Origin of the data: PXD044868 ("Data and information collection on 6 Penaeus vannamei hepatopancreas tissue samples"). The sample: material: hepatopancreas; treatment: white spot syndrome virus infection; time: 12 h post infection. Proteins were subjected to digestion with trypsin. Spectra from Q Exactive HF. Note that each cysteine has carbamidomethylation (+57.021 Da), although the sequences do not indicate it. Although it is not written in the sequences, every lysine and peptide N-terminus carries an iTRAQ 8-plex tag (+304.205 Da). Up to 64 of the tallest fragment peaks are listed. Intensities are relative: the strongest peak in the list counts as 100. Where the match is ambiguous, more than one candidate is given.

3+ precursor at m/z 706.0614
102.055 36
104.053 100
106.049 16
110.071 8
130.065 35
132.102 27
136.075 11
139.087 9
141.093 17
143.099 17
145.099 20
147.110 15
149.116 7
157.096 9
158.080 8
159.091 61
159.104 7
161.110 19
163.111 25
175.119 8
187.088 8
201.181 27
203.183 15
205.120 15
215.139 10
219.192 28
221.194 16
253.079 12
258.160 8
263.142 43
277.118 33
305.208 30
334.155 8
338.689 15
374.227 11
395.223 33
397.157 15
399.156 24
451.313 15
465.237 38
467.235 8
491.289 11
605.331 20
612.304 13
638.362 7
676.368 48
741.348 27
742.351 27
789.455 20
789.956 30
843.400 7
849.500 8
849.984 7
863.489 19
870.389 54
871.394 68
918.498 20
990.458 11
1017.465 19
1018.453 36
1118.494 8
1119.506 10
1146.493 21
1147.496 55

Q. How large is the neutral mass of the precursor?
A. In daltons, 2115.162, from (m/z − 1.00728) × 3.

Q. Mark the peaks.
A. 106.049 -> y1; 205.120 -> y2; 491.289 -> b1; 605.331 -> b2; 676.368 -> b3; 789.455 -> b4; 918.498 -> b5; 789.956 -> b8²⁺; 863.489 -> b9²⁺; 102.055 -> immonium E; 159.091 -> immonium W

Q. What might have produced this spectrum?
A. WNAIELDKFWVS - 99%

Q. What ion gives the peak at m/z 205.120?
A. Ion y2 is the peak at m/z 205.120: the last 2 residues (VS), charge 1+.